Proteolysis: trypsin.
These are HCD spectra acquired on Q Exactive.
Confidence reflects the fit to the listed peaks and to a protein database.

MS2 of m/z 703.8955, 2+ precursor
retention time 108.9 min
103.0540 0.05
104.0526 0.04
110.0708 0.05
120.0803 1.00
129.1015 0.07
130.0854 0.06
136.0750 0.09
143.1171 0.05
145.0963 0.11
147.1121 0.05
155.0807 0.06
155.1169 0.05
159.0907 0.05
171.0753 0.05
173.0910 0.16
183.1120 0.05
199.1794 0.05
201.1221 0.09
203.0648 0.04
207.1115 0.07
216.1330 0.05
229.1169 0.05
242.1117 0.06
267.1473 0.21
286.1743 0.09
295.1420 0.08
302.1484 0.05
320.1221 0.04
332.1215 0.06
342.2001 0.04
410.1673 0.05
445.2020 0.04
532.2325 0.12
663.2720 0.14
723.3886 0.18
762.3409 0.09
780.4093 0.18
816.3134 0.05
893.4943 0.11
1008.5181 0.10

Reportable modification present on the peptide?
No modification to report.

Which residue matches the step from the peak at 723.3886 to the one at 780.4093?
The two peaks differ by 57.0207; this matches glycine (G), residue mass 57.0215.

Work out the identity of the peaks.
y2 at 302.1484 | y6 at 723.3886 | y7 at 780.4093 | y8 at 893.4943 | y9 at 1008.5181 | b2 at 173.0910 | b3 at 286.1743 | b2-H2O at 155.0807 | a2 at 145.0963 | int(LLD) at 342.2001 | immonium W at 159.0907

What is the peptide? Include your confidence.
TALLDLGPPARPW
Estimated confidence: 0.99
Other possibilities: none

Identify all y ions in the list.
y2, y6, y7, y8 and y9.

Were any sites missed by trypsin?
No.